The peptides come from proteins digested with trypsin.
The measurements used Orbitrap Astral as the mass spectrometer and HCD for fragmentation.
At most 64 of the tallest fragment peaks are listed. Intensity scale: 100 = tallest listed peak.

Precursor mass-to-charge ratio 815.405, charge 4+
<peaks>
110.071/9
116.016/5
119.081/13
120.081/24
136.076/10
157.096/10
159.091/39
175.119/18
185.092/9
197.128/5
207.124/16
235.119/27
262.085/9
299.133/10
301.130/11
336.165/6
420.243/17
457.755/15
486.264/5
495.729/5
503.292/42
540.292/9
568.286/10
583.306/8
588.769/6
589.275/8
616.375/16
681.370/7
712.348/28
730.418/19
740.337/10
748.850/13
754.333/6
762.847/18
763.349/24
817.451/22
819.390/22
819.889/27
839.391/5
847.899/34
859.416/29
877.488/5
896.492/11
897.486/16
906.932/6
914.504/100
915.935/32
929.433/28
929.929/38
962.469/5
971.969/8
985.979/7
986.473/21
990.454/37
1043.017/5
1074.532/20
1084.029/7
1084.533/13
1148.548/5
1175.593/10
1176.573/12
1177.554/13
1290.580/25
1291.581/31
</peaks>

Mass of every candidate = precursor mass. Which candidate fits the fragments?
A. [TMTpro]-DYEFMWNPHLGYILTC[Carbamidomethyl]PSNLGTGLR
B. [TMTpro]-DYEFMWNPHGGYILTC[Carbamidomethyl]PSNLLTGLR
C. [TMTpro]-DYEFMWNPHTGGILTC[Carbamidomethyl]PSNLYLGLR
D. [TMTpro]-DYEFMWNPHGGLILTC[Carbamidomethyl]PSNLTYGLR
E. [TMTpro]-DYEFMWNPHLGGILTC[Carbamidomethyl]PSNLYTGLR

Answer: A

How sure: 99%
Peak assignments: 110.071 [imm H]; 120.081 [imm F]; 136.076 [imm Y]; 157.096 [int(PS-CO)]; 159.091 [imm W]; 175.119 [y1]; 185.092 [int(PS)]; 207.124 [int(PH-CO)]; 235.119 [int(PH)]; 262.085 [int(TC[Carbamidomethyl])]; 299.133 [int(PSN)]; 301.130 [int(WN)]; 420.243 [b1]; 457.755 [y9++]; 486.264 [y5-NH3]; 503.292 [y5]; 568.286 [int(PHLGY)]; 583.306 [b2]; 616.375 [y6]; 681.370 [int(PHLGYI)]; 712.348 [b3]; 730.418 [y7]; 754.333 [b9-NH3++]; 762.847 [b9++]; 763.349 [b9++ isotope]; 817.451 [y8]; 819.390 [b10++]; 819.889 [b10++ isotope]; 839.391 [b11-NH3++]; 847.899 [b11++]; 859.416 [b4]; 896.492 [y9-H2O]; 897.486 [y9-NH3]; 914.504 [y9]; 929.433 [b12++]; 929.929 [b12++ isotope]; 985.979 [b13++]; 990.454 [b5]; 1074.532 [y10]; 1084.029 [b15-H2O++]; 1084.533 [b15-NH3++]; 1175.593 [y11]; 1290.580 [b7]; 1291.581 [b7 isotope]